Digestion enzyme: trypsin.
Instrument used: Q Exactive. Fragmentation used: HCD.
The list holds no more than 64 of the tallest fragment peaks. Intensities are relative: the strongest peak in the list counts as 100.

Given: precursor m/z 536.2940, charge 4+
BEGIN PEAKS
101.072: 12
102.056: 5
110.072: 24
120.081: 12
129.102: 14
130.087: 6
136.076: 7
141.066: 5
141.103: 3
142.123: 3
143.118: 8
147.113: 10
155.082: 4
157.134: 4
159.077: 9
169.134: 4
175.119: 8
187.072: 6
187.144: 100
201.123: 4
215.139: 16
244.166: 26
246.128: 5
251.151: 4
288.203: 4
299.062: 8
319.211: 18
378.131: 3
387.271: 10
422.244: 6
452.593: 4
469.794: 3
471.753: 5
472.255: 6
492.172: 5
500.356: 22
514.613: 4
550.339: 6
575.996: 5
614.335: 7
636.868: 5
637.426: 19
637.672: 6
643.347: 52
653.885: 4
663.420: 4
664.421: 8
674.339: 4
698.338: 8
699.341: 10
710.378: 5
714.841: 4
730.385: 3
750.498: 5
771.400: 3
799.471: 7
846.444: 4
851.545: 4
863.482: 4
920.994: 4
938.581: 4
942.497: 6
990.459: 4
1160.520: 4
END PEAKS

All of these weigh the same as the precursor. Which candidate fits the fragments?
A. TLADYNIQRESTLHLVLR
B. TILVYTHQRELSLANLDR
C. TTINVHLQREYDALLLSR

Answer: A
The counts of b and y ions that match are 11 for A, 3 for B and 2 for C.

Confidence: good, 90%
Fragment matches: 187.144: a2 | 643.347: y16+++ | 110.072: imm(H) | 500.356: y4 | 319.211: y5++ | 215.139: b2 | 101.072: imm(Q) | 387.271: y3 | 159.077: internal AD-CO | 175.119: y1 | 136.076: imm(Y) | 187.072: internal AD | 750.498: y6 | 102.056: imm(E) | 288.203: y2 | 938.581: y8 | 251.151: internal LH | 851.545: y7 | 469.794: y8++